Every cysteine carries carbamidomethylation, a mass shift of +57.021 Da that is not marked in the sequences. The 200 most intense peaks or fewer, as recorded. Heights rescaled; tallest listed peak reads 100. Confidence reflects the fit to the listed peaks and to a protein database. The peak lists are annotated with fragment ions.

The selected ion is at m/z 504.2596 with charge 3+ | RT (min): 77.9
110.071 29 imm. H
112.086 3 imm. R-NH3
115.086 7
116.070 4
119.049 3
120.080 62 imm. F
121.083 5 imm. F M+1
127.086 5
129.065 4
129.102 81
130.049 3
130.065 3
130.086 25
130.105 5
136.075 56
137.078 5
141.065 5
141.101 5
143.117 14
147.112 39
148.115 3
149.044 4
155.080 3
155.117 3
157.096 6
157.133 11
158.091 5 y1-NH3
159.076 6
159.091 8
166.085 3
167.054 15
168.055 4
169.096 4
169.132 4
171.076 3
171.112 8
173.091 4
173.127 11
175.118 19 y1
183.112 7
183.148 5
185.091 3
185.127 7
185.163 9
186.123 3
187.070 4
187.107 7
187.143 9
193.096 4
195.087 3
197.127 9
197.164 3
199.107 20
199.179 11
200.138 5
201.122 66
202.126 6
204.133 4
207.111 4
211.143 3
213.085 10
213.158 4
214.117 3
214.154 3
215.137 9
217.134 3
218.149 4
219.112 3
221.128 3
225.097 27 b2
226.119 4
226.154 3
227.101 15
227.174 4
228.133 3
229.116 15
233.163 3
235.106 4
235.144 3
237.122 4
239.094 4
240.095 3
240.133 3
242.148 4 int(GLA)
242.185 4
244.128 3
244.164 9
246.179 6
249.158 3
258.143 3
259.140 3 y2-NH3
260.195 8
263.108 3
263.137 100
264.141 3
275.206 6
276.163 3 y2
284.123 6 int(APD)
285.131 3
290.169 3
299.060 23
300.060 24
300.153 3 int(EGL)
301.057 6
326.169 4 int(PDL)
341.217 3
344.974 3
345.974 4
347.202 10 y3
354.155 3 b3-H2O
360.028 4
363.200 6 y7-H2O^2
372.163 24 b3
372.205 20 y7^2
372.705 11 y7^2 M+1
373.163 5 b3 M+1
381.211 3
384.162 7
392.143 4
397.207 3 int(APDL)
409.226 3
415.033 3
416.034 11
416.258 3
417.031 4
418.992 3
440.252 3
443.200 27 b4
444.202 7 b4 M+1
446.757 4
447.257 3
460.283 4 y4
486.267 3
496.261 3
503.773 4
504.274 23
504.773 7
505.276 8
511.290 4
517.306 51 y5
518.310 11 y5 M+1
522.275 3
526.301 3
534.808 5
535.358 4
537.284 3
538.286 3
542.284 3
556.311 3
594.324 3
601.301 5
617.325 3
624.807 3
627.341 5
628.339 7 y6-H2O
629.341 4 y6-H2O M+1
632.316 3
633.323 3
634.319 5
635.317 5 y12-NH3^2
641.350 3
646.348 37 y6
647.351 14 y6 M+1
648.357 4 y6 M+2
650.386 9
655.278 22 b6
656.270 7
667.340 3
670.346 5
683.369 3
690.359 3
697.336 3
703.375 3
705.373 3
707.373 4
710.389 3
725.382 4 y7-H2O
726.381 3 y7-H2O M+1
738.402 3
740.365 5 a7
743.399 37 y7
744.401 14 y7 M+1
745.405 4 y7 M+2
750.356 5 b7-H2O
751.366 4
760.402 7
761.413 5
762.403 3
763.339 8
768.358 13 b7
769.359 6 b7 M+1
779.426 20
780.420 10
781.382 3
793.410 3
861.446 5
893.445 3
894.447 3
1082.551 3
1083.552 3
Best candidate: SHFAPDLPEGLATR
Conf.: 0.99
Alternatives: none in contention
Mods: none | Elemental formula: C67H103N19O21 | Theoretical neutral mass: 1509.7576 Da | Mass error: -0.4 ppm | Backbone bonds with an ion: 11 of 13 | Order not fixed by the main ion series: S1-H2, P5-D6

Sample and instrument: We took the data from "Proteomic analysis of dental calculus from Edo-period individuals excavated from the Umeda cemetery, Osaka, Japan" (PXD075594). Recorded for this sample: organism: Homo sapiens; material: dental calculus (archaeological). Proteins were cut into peptides with trypsin. Spectra were acquired by HCD fragmentation; the instrument was Q Exactive Plus.